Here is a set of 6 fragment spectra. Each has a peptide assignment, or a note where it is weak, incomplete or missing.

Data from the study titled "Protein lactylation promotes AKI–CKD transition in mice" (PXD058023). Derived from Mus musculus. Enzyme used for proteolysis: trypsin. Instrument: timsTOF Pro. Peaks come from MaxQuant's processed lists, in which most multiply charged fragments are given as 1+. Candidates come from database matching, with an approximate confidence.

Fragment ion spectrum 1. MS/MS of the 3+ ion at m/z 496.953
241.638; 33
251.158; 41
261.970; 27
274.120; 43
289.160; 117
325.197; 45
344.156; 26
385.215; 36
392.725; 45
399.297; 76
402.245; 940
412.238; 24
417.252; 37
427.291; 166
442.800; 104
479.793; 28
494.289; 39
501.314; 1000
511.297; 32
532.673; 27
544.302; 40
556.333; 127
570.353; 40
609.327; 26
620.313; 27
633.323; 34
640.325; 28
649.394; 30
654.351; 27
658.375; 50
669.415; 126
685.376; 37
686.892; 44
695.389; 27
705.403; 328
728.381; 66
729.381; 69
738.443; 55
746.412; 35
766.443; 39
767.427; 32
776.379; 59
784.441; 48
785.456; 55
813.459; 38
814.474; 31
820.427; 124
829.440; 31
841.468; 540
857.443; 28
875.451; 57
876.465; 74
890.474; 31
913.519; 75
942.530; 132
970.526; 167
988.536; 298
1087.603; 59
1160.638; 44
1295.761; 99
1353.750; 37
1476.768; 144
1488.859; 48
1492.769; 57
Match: no peptide assigned
Measured neutral mass: 1487.837 Da

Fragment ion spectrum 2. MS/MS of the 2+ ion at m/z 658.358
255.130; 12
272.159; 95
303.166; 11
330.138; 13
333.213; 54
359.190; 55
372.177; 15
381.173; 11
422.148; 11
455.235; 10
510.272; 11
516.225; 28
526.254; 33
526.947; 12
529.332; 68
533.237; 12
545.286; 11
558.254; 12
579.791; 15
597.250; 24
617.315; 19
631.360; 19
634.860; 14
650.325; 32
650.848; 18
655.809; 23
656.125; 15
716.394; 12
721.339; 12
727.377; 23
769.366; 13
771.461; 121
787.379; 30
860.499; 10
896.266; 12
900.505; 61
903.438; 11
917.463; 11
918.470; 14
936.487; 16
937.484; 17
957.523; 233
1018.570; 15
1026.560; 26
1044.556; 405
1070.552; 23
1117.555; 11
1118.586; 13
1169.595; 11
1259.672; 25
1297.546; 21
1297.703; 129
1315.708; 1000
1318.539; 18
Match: GK(+86.04)SGEIEPVSVK
Confidence in the match: 0.90
Chemical formula: C57H98N14O21
Bonds covered: 7 of 11
Measured neutral mass: 1314.701 Da
Order taken from the database: G1-K2, I6-E7, P8-V9, S10-V11
Assigned peaks:
255.130; 12 b2-NH3
272.159; 95 b2
303.166; 11 n/a
330.138; 13 n/a
333.213; 54 y3
359.190; 55 b3
372.177; 15 int(EIE)
381.173; 11 n/a
422.148; 11 n/a
455.235; 10 n/a
510.272; 11 n/a
516.225; 28 n/a
526.254; 33 n/a
526.947; 12 n/a
529.332; 68 y5
533.237; 12 n/a
545.286; 11 n/a
558.254; 12 n/a
579.791; 15 n/a
597.250; 24 n/a
617.315; 19 n/a
631.360; 19 n/a
634.860; 14 n/a
650.325; 32 n/a
650.848; 18 n/a
655.809; 23 n/a
656.125; 15 n/a
716.394; 12 n/a
721.339; 12 n/a
727.377; 23 n/a
769.366; 13 b7-H2O
771.461; 121 y7
787.379; 30 b7
860.499; 10 n/a
896.266; 12 n/a
900.505; 61 y8
903.438; 11 n/a
917.463; 11 n/a
918.470; 14 n/a
936.487; 16 n/a
937.484; 17 n/a
957.523; 233 y9
1018.570; 15 n/a
1026.560; 26 y10-H2O
1044.556; 405 y10
1070.552; 23 n/a
1117.555; 11 n/a
1118.586; 13 n/a
1169.595; 11 b11
1259.672; 25 n/a
1297.546; 21 n/a
1297.703; 129 n/a
1315.708; 1000 precursor
1318.539; 18 n/a

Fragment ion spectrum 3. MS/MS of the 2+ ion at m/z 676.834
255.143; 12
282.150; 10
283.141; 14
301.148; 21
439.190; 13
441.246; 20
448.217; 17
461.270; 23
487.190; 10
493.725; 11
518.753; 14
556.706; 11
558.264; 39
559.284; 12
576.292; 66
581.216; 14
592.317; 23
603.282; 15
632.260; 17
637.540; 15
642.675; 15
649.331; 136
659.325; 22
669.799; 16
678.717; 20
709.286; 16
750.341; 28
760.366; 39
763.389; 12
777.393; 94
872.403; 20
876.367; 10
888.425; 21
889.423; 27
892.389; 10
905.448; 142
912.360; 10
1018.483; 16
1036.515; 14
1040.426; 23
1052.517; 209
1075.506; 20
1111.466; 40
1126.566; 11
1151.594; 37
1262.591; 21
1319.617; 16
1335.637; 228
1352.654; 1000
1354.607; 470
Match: NSVFQQGMK(+72.02)NK
Confidence in the match: 0.85
Alternatives: NSVFQQGMKNK(+72.02) (prob. 0.05)
Chemical formula: C57H93N17O19S
Bonds covered: 7 of 10
Measured neutral mass: 1351.653 Da
Order taken from the database: N1-S2, K9-K11
Assigned peaks, taking the likeliest candidate:
255.143; 12 n/a
282.150; 10 n/a
283.141; 14 b3-H2O
301.148; 21 b3
439.190; 13 n/a
441.246; 20 n/a
448.217; 17 b4
461.270; 23 y3
487.190; 10 n/a
493.725; 11 n/a
518.753; 14 n/a
556.706; 11 n/a
558.264; 39 b5-H2O
559.284; 12 n/a
576.292; 66 y9^2
581.216; 14 n/a
592.317; 23 y4
603.282; 15 n/a
632.260; 17 n/a
637.540; 15 n/a
642.675; 15 n/a
649.331; 136 y5
659.325; 22 n/a
669.799; 16 n/a
678.717; 20 n/a
709.286; 16 n/a
750.341; 28 n/a
760.366; 39 y6-NH3
763.389; 12 n/a
777.393; 94 y6
872.403; 20 n/a
876.367; 10 n/a
888.425; 21 y7-NH3
889.423; 27 n/a
892.389; 10 b8
905.448; 142 y7
912.360; 10 n/a
1018.483; 16 n/a
1036.515; 14 n/a
1040.426; 23 n/a
1052.517; 209 y8
1075.506; 20 b9-NH3
1111.466; 40 n/a
1126.566; 11 n/a
1151.594; 37 y9
1262.591; 21 n/a
1319.617; 16 n/a
1335.637; 228 n/a
1352.654; 1000 precursor
1354.607; 470 n/a

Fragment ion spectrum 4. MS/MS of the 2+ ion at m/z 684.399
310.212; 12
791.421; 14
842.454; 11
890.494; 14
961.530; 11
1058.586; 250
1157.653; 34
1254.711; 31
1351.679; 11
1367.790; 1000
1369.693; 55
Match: LPVPAVK(+86.04)DTVSR
Confidence in the match: 0.80
Measured neutral mass: 1366.783 Da
Assigned peaks:
310.212; 12 b3
791.421; 14 y6
842.454; 11 n/a
890.494; 14 y7
961.530; 11 y8
1058.586; 250 y9
1157.653; 34 y10
1254.711; 31 y11
1351.679; 11 n/a
1367.790; 1000 precursor
1369.693; 55 n/a

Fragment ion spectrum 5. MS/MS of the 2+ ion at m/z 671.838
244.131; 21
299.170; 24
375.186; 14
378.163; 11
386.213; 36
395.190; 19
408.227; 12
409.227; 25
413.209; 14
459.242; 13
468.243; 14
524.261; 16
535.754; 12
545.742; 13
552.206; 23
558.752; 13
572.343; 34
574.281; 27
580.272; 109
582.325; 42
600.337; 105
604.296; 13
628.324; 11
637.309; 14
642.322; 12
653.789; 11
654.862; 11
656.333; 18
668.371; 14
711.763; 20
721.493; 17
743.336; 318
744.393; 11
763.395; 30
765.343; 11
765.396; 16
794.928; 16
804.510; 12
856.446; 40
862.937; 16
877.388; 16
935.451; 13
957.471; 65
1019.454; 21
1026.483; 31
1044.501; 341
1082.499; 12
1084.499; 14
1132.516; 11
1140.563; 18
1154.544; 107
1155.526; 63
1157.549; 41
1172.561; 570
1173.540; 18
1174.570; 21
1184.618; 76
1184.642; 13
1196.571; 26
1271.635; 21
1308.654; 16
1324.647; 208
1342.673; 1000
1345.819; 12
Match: AVQSK(+86.04)YGDFNK
Confidence in the match: 0.90
Chemical formula: C60H91N15O20
Bonds covered: 9 of 10
From protein: Moesin (Msn, P26041)
Protein positions: 129-139
Taxon: Mus musculus
Measured neutral mass: 1341.661 Da
Order taken from the database: G7-D8
Assigned peaks:
244.131; 21 y2-NH3
299.170; 24 b3
375.186; 14 n/a
378.163; 11 n/a
386.213; 36 n/a
395.190; 19 n/a
408.227; 12 y3
409.227; 25 n/a
413.209; 14 n/a
459.242; 13 n/a
468.243; 14 n/a
524.261; 16 n/a
535.754; 12 n/a
545.742; 13 n/a
552.206; 23 n/a
558.752; 13 n/a
572.343; 34 a5
574.281; 27 n/a
580.272; 109 y5
582.325; 42 b5-H2O
600.337; 105 b5
604.296; 13 n/a
628.324; 11 n/a
637.309; 14 n/a
642.322; 12 n/a
653.789; 11 n/a
654.862; 11 n/a
656.333; 18 n/a
668.371; 14 n/a
711.763; 20 n/a
721.493; 17 n/a
743.336; 318 y6
744.393; 11 n/a
763.395; 30 b6
765.343; 11 n/a
765.396; 16 n/a
794.928; 16 n/a
804.510; 12 n/a
856.446; 40 n/a
862.937; 16 n/a
877.388; 16 n/a
935.451; 13 b8
957.471; 65 y7
1019.454; 21 n/a
1026.483; 31 y8-H2O
1044.501; 341 y8
1082.499; 12 b9
1084.499; 14 n/a
1132.516; 11 n/a
1140.563; 18 n/a
1154.544; 107 y9-H2O
1155.526; 63 y9-NH3
1157.549; 41 n/a
1172.561; 570 y9
1173.540; 18 n/a
1174.570; 21 n/a
1184.618; 76 n/a
1184.642; 13 n/a
1196.571; 26 b10
1271.635; 21 y10
1308.654; 16 n/a
1324.647; 208 n/a
1342.673; 1000 precursor
1345.819; 12 n/a

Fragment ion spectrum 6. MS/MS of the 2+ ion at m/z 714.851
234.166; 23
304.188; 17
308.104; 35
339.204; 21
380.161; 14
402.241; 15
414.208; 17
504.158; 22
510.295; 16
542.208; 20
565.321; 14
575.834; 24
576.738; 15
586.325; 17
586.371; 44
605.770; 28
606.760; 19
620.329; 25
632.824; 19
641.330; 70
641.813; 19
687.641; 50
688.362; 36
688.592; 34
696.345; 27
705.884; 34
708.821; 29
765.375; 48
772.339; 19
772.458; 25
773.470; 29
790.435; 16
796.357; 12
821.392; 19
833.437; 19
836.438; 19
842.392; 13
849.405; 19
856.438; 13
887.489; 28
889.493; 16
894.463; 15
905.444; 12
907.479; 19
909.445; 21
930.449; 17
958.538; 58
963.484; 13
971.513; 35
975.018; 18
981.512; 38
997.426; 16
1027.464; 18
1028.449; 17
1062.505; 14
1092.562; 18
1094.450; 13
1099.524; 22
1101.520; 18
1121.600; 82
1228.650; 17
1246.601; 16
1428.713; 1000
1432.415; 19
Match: FC(+57.02)YADK(+58.01)ALLNR
Confidence in the match: 0.40
Measured neutral mass: 1427.687 Da
Assigned peaks:
234.166; 23 n/a
304.188; 17 n/a
308.104; 35 b2
339.204; 21 n/a
380.161; 14 n/a
402.241; 15 y3
414.208; 17 n/a
504.158; 22 n/a
510.295; 16 n/a
542.208; 20 b4
565.321; 14 n/a
575.834; 24 n/a
576.738; 15 n/a
586.325; 17 n/a
586.371; 44 y5
605.770; 28 n/a
606.760; 19 n/a
620.329; 25 n/a
632.824; 19 n/a
641.330; 70 n/a
641.813; 19 n/a
687.641; 50 n/a
688.362; 36 n/a
688.592; 34 n/a
696.345; 27 n/a
705.884; 34 n/a
708.821; 29 n/a
765.375; 48 n/a
772.339; 19 n/a
772.458; 25 y6
773.470; 29 n/a
790.435; 16 n/a
796.357; 12 n/a
821.392; 19 n/a
833.437; 19 n/a
836.438; 19 n/a
842.392; 13 n/a
849.405; 19 n/a
856.438; 13 n/a
887.489; 28 y7
889.493; 16 n/a
894.463; 15 n/a
905.444; 12 n/a
907.479; 19 n/a
909.445; 21 n/a
930.449; 17 n/a
958.538; 58 y8
963.484; 13 n/a
971.513; 35 n/a
975.018; 18 n/a
981.512; 38 n/a
997.426; 16 n/a
1027.464; 18 b8
1028.449; 17 n/a
1062.505; 14 n/a
1092.562; 18 n/a
1094.450; 13 n/a
1099.524; 22 n/a
1101.520; 18 n/a
1121.600; 82 y9
1228.650; 17 n/a
1246.601; 16 n/a
1428.713; 1000 n/a
1432.415; 19 n/a